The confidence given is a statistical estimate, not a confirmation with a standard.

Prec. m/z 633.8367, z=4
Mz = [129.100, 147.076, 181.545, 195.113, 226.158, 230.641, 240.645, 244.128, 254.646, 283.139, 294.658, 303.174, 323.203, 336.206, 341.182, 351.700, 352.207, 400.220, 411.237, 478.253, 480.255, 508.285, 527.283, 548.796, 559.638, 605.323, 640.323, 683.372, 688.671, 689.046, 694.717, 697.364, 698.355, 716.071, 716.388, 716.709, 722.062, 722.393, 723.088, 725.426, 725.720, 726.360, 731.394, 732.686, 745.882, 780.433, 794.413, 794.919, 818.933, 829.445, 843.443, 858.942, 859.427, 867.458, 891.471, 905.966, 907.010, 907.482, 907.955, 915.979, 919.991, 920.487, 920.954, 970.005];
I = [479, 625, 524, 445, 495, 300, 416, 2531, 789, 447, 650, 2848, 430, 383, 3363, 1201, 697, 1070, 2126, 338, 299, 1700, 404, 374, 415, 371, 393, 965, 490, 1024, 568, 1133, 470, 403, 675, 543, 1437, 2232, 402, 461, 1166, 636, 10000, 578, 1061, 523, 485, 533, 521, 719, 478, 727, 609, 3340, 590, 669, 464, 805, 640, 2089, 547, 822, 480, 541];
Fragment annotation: 147.076 -> y1, 195.113 -> internal PP, 226.158 -> b2, 244.128 -> y2, 254.646 -> b5++, 283.139 -> internal PQG, 294.658 -> b6-NH3++, 303.174 -> b6++, 336.206 -> b3-H2O, 341.182 -> y3, 351.700 -> b7++, 400.220 -> b8++, 411.237 -> b4, 508.285 -> b5, 731.394 -> b21+++, 818.933 -> y15++, 858.942 -> y16-NH3++, 867.458 -> y16++, 891.471 -> b17++, 907.482 -> y17-NH3++, 915.979 -> y17++
Rank 1: KPQGPPPPPQGGRPHRPPQGQPPQ (0.90)
Modifications: none
Elemental formula: C112H174N38O30
Cleavages seen: 11 of 23
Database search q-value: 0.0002
Observed mass: 2531.318 Da

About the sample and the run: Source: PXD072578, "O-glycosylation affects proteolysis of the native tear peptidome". The origin of the sample is Homo sapiens. Sample conditions: material: tear fluid; extract: endogenous peptides (10 kDa filtrate). The peptides were not produced by a protease digestion step. Run on Orbitrap Eclipse, fragmented with HCD.